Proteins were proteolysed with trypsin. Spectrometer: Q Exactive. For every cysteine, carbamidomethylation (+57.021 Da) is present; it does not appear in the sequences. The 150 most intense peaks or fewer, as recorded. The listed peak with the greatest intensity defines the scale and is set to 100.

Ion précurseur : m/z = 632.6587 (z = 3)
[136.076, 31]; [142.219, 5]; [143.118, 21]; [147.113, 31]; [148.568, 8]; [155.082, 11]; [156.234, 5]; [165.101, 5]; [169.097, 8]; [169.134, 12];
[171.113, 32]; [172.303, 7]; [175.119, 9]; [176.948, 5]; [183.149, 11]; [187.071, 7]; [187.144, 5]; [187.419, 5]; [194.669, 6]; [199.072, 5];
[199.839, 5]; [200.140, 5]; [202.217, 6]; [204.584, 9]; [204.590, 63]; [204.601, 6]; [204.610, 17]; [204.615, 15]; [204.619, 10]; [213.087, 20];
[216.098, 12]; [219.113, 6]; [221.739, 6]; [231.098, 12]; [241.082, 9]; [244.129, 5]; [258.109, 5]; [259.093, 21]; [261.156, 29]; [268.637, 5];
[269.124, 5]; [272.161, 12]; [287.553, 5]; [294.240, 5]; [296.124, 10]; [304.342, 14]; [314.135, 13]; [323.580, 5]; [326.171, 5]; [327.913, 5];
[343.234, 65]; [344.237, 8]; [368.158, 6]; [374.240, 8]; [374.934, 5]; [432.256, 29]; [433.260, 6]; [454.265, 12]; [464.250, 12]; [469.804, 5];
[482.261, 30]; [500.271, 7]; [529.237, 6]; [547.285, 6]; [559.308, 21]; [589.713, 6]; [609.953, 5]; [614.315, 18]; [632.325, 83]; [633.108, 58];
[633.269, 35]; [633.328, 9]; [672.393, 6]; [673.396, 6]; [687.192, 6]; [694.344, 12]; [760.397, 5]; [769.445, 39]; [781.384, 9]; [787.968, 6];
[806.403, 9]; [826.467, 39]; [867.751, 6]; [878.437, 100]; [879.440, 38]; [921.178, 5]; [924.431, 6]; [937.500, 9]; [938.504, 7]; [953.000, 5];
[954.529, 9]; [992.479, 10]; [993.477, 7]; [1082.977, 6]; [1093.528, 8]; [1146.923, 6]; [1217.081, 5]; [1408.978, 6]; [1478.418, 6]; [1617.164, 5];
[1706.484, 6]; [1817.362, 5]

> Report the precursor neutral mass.
1894.954 Da, which is the difference m/z − 1.00728 multiplied by 3.

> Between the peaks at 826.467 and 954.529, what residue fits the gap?
gap=128.062; residue=glutamine (Q); residue mass=128.059

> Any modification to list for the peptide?
No reportable modification.

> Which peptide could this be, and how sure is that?
EEKLPDTEQGPISEPVK
How sure: 99%
Other contenders: none close

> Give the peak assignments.
y1 (147.11); y3 (343.23); y5 (559.31); y6 (672.39); y7 (769.45); y8 (826.47); y9 (954.53); b2 (259.09); b4 (500.27); y4-H2O (454.27); y9-NH3 (937.50); b2-H2O (241.08); b4-H2O (482.26); b6-H2O (694.34); b8-H2O (924.43); a2 (231.10); int PDT-H2O (296.12); int PDT (314.14); int LPD (326.17); y3 isotope (344.24); y9-NH3 isotope (938.50)

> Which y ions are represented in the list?
y1, y3, y5, y6, y7, y8 and y9.

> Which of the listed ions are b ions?
b2 and b4.

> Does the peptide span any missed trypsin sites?
1 left uncut: after K3.